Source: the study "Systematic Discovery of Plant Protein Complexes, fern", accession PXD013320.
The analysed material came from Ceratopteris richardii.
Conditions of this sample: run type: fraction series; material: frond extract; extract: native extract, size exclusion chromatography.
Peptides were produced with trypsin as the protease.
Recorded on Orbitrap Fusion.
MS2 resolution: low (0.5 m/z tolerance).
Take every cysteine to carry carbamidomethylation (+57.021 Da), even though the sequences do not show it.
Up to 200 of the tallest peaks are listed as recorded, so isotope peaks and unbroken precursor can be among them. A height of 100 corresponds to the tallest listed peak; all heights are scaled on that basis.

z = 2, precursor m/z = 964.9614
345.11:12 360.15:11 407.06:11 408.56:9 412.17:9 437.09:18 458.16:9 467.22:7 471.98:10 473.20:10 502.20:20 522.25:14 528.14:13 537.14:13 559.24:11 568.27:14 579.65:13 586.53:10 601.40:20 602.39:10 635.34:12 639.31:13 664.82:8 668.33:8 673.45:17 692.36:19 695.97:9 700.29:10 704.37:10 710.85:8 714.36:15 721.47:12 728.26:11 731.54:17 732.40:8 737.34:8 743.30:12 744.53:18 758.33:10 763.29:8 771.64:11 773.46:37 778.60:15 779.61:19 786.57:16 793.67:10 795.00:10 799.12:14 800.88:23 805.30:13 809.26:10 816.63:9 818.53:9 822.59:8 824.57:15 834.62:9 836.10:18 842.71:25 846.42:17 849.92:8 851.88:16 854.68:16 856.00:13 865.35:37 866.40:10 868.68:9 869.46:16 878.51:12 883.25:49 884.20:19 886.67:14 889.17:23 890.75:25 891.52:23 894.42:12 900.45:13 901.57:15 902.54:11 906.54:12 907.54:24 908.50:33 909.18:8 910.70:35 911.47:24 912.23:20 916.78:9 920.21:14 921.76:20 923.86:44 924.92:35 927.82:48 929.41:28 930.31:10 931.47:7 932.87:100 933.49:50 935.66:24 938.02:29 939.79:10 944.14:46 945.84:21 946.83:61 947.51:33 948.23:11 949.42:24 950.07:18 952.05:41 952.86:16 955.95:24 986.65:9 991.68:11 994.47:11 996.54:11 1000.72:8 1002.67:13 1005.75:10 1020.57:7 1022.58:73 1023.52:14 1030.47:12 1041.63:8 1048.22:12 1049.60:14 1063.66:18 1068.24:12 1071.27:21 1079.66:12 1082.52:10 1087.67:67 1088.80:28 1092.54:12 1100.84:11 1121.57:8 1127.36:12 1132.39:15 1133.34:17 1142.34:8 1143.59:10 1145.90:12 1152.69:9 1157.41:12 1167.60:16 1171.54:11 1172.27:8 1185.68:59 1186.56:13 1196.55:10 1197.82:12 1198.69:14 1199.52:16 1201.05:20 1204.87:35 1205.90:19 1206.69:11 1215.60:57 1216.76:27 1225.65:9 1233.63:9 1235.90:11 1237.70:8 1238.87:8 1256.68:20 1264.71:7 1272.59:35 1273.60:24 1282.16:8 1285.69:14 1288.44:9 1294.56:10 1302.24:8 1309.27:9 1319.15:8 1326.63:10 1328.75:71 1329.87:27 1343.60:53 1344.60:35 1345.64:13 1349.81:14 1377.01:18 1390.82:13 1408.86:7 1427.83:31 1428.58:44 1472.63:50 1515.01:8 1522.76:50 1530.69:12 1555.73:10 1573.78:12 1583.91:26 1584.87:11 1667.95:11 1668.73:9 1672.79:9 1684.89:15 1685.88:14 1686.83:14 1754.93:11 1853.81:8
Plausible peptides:
- ILETEASYDNTGIDYPK (high)
Elemental formula: C85H129N19O32; Calculated monoisotopic mass: 1927.9051 Da; Precursor error: +1.6 ppm; Matched intensity: 17%; Bonds covered: 11 of 16; Protein: Uncharacterized protein (KP509_34G055000, A0A8T2QK62); Protein positions: 556-572; Organism: Ceratopteris richardii; Stretches of unproven order: L2-E3, D9-T11, Y15-K17
Fragment ions:
522.25	y4
635.34	y5
692.36	y6
1022.58	y9
1185.68	y10
1272.59	y11
1343.60	y12
1472.63	y13
1573.78	y14
908.50	y16^2
586.53	b5
744.53	b7
1237.70	b11
1294.56	b12
1522.76	b14
568.27	b5-18
639.31	b6-18
907.54	y8 or b8
955.95	p-18^2
1023.52	y9 iso1
1186.56	y10 iso1
1273.60	y11 iso1
1344.60	y12 iso1